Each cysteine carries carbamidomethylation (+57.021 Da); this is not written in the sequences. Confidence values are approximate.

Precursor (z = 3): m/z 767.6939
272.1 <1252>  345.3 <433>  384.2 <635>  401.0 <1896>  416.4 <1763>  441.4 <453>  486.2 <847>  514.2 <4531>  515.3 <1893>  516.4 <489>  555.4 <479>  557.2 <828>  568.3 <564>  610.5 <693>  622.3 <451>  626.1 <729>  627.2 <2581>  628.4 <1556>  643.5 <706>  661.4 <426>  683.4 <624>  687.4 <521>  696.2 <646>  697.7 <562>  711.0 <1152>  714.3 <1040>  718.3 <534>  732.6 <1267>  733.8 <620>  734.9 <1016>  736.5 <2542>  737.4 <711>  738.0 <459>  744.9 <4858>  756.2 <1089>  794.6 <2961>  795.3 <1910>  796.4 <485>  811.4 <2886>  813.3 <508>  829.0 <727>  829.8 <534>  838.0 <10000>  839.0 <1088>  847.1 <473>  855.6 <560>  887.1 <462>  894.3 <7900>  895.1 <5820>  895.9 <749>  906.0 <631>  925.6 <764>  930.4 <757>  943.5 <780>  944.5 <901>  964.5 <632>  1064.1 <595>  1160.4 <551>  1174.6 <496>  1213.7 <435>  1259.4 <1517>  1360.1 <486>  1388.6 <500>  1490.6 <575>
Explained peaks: 416.4 y3 +QLR, 515.3 y4 +V, 643.5 y5 +Q, 811.4 y7 +PA, 925.6 y8 +N, 1213.7 y11 +SSN, 687.4 y12++ +C, 744.9 y13++ +D, 838.0 y15++ +SV, 272.1 b2 +CQ[-17.0265], 401.0 b3 +E, 514.2 b4 +I, 627.2 b5 +L, 714.3 b6 +S, 813.3 b7 +V, 1490.6 b13, 943.5 b17++, 1064.1 b19++ +QL, 829.0 y15-H2O++, 696.2 b6-H2O, 795.3 b7-H2O, 486.2 a4, 794.6 y14++ or b14++, 894.3 y16++ or b16++, 516.4 y4 iso1
Possible peptides:
#1 CQ[-17.0265]EILSVDCSSNNPAQVQLR | likely
Precursor neutral mass: 2300.060 Da

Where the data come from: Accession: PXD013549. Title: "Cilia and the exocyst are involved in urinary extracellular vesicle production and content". The sample was obtained from Canis lupus familiaris. Conditions of this sample: strain: MDCK; material: extracellular vesicles from conditioned medium; medium: MEM with 5% exosome-depleted FBS; extract: ultracentrifugation pellet, tryptic digest. The proteins were cleaved with trypsin. Mass spectrometer used: LTQ Orbitrap Elite. Low-resolution MS/MS; allow 0.5 m/z on fragment masses.